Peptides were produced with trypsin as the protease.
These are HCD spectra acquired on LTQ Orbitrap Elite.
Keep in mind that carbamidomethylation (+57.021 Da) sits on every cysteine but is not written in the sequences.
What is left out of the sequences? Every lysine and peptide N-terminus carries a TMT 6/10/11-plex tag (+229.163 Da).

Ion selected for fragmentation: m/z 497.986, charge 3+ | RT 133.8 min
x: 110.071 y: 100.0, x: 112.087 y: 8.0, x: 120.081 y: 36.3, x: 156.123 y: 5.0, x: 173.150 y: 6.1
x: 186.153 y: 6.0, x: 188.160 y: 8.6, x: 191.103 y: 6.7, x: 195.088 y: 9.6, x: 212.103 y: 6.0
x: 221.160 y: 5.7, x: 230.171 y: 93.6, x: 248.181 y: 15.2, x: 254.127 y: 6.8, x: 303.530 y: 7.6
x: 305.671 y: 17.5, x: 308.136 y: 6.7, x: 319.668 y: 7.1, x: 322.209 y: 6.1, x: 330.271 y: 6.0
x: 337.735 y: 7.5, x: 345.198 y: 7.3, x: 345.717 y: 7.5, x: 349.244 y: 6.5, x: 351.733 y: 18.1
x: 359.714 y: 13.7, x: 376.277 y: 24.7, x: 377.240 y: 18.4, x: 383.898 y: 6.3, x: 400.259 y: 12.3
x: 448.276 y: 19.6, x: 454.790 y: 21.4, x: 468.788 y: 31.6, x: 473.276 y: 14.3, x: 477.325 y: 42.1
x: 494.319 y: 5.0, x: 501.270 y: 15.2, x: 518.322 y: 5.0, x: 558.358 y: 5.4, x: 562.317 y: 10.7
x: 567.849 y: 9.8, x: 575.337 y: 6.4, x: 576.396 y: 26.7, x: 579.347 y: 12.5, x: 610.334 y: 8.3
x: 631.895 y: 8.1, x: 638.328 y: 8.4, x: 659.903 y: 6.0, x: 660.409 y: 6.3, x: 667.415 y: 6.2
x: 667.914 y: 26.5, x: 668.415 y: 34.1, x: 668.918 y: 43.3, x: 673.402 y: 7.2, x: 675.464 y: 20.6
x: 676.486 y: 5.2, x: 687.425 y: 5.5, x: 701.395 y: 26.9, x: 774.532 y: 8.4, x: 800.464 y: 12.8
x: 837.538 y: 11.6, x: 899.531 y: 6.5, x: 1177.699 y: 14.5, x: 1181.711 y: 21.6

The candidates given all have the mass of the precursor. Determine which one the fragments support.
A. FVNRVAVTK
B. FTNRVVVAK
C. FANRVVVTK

C - FANRVVVTK. b and y ion matches: 5 for A, 3 for B and 10 for C.

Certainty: 0.99
Fragment assignments:
112.087 R-NH3 immonium
120.081 F immonium
230.171 tag ion
349.244 a1
359.714 b4++
376.277 y1
377.240 b1
448.276 b2
477.325 y2
558.358 y8++
562.317 b3
576.396 y3
675.464 y4
701.395 b4-NH3
774.532 y5
800.464 b5-NH3
899.531 b6-NH3